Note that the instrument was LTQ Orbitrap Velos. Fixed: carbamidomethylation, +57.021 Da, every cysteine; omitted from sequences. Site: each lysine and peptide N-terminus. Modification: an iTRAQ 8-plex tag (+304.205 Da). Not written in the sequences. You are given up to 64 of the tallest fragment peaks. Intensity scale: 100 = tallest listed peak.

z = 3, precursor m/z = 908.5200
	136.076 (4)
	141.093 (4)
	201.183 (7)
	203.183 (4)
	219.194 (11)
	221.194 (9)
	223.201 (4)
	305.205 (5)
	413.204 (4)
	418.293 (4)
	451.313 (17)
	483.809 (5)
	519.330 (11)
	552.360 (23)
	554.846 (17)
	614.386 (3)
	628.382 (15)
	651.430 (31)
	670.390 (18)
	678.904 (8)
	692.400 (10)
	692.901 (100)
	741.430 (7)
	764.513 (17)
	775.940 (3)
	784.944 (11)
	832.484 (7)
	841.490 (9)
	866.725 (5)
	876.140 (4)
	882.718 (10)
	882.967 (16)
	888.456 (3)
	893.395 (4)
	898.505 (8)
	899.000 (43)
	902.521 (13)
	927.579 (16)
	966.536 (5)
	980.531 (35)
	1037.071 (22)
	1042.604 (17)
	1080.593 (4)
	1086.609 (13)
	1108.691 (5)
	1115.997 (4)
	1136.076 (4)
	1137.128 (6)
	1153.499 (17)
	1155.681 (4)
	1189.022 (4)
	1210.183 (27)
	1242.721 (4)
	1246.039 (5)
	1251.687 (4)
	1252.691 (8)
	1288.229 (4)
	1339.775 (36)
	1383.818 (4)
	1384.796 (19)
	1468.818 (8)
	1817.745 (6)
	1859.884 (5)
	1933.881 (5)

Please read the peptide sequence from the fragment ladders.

Precursor at m/z 908.5200 and 3+, hence neutral mass 2722.538 Da.

y ladder, starting at 19.018 for water plus a proton, read from the C-terminus:
y1 451.313: +432.295 = K(+304.21)
y2 552.360: +101.047 = T
y3 651.430: +99.070 = V
y4 764.513: +113.083 = L/I
y5 927.579: +163.066 = Y
y6 1042.604: +115.025 = D
y7 1155.681: +113.077 = L/I
y8 1242.721: +87.040 = S
y9 1339.775: +97.054 = P
y10 1468.818: +129.043 = E
Remaining mass between the last y ion and MH+: 1254.73 = a gap (residues unknown)

Here is the b series, read from the N-terminus and starting from a proton (1.007):
b? 1108.691: +1107.684 = a gap (residues unknown)
b? 1384.796: +276.105 = possibly E + F (order not shown)

Across the two ladders, b 1108.691 to the complement of y 1468.818: 147.04 = F

The steps fix <1107.684>FEPSLDYLVTK, where a mass stands for residues that they leave open. L is written for L/I.

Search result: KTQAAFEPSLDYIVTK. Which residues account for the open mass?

1107.684 = (+304.21)-K(+304.21)TQAA (calculated 1107.686)
Total: 2722.567 Da calculated, 2722.538 Da from the precursor.

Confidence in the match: secure, 99%
Assignments: {"451.313": "y1", "552.360": "y2", "651.430": "y3", "764.513": "y4", "927.579": "y5", "1042.604": "y6", "1155.681": "y7", "1242.721": "y8", "1339.775": "y9", "670.390": "y9^2", "1468.818": "y10", "483.809": "b3^2", "519.330": "b4^2", "1108.691": "b5", "554.846": "b5^2", "628.382": "b6^2", "1384.796": "b7", "692.901": "b7^2", "741.430": "b8^2", "784.944": "b9^2", "841.490": "b10^2", "899.000": "b11^2", "980.531": "b12^2", "1037.071": "b13^2", "1086.609": "b14^2", "1137.128": "b15^2", "775.940": "b9-H2O^2", "832.484": "b10-H2O^2", "902.521": "prec-H2O^3", "413.204": "PSLD internal", "136.076": "Imm-Y"}